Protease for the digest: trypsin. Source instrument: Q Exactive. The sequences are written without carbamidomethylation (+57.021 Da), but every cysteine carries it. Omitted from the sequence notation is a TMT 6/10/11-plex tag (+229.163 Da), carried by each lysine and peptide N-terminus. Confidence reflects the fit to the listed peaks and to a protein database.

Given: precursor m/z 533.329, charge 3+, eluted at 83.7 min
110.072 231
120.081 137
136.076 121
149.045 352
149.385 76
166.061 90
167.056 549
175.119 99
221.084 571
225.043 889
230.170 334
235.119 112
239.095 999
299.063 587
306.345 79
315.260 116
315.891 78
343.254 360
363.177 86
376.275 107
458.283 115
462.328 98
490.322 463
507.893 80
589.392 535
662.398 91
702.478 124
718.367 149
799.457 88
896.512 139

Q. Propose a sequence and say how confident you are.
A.
1. IFVIPHQFIVR [99%]

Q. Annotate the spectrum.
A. 589.392 b3, 490.322 b2, 343.254 b1, 230.170 whole tag, 110.072 H immonium, 896.512 y7, 120.081 F immonium, 702.478 b4, 315.260 a1, 175.119 y1, 462.328 a2, 662.398 y5, 799.457 y6, 363.177 internal-PHQ

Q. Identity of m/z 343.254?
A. It is b1 at m/z 343.254: the first residue (I), charge 1+.

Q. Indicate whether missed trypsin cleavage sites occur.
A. No missed cleavages.

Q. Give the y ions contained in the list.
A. y1, y5, y6 and y7.

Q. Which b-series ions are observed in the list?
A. b1, b2, b3 and b4.